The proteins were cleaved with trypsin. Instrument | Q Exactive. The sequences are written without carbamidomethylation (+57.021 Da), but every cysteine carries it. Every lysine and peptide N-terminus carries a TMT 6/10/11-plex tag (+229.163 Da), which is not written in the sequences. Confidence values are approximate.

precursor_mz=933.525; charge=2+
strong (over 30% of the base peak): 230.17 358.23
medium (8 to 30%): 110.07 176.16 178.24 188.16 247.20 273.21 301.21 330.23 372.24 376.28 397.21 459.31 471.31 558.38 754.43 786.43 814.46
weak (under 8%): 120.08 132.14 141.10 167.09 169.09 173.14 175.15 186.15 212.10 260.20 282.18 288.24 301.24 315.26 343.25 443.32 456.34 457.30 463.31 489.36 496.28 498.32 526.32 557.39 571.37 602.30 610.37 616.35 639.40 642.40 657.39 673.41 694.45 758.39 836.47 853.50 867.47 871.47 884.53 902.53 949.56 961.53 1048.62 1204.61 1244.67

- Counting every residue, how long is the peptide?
  Its length is 12 residues.

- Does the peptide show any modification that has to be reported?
  Affirmative: oxidation on M11.

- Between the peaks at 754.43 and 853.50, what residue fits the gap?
  Spacing 99.07 -> valine (V), residue mass 99.07.

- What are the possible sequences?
  QPALDVLYDVM[Oxidation]K
P(correct): 99%

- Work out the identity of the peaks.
  230.17 intact tag, 282.18 internal-PAL, 330.23 a1, 358.23 b1, 376.28 y1, 397.21 internal-PALD, 459.31 y2-CH4SO, 496.28 internal-PALDV, 498.32 a3, 526.32 b3, 558.38 y3-CH4SO, 639.40 b4, 673.41 y4-CH4SO, 754.43 b5, 836.47 b6-NH3, 853.50 b6, 949.56 b7-NH3, 1048.62 y7-CH4SO, 1244.67 b9

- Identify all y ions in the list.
  y1.

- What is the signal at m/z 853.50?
  m/z 853.50 corresponds to b6, i.e. the first 6 residues (QPALDV), charge 1+.